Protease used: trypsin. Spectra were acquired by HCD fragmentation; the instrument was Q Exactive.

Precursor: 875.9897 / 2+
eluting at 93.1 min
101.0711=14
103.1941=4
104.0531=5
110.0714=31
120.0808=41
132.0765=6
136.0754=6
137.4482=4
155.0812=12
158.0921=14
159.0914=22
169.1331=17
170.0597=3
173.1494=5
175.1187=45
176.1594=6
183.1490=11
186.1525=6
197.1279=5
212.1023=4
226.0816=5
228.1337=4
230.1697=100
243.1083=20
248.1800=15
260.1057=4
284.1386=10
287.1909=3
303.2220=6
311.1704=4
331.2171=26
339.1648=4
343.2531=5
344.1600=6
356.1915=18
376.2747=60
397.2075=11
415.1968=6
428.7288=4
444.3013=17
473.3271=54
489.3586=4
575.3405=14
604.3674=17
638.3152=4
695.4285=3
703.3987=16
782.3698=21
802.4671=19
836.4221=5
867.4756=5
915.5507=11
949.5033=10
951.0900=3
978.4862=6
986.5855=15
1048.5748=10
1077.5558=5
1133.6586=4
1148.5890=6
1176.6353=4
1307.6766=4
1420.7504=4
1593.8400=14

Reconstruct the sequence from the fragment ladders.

Neutral mass 1749.965 Da (precursor m/z 875.9897, 2+).

Take water plus a proton (19.018) as the start and read the y series from the C-terminus:
y1 175.1187: +156.1009 = R
y? 836.4221: +661.3034 = an unread stretch
y? 949.5033: +113.0812 = L/I
y? 1048.5748: +99.0715 = V
y? 1176.6353: +128.0605 = Q
y? 1307.6766: +131.0413 = M
y? 1420.7504: +113.0738 = L/I
Mass difference, last y ion to MH+: 330.22 = T with the terminal +229.16

Starting from a proton (1.007), the b series reads from the N-terminus:
b1 331.2171: +330.2098 = T with the terminal +229.16
b2 444.3013: +113.0842 = L/I
b3 575.3405: +131.0392 = M
b4 703.3987: +128.0582 = Q
b5 802.4671: +99.0684 = V
b6 915.5507: +113.0836 = L/I
b7 986.5855: +71.0348 = A
b8 1133.6586: +147.0731 = F

b 1133.6586 plus y 175.1187 differs from the neutral mass plus two protons by 443.20 = an unread stretch

These singly charged ions give only part of the sequence: (tmt)-TLMQVLAF<gap 443.20>R. I and L are not distinguished.

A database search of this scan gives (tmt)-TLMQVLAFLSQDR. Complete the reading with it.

The gap of 443.20 is LSQD, calculated 443.202.
Calculated mass 1749.965 Da; observed 1749.965 Da.

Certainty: near certain
Assigned peaks:
101.07: imm. Q
104.05: imm. M
120.08: imm. F
158.09: y1-NH3
175.12: y1
230.17: tag ion
303.22: a1
331.22: b1
444.30: b2
575.34: b3
703.40: b4
802.47: b5
836.42: y7
867.48: precursor-NH3++
915.55: b6
949.50: y8
986.59: b7
1048.57: y9
1133.66: b8
1176.64: y10
1307.68: y11
1420.75: y12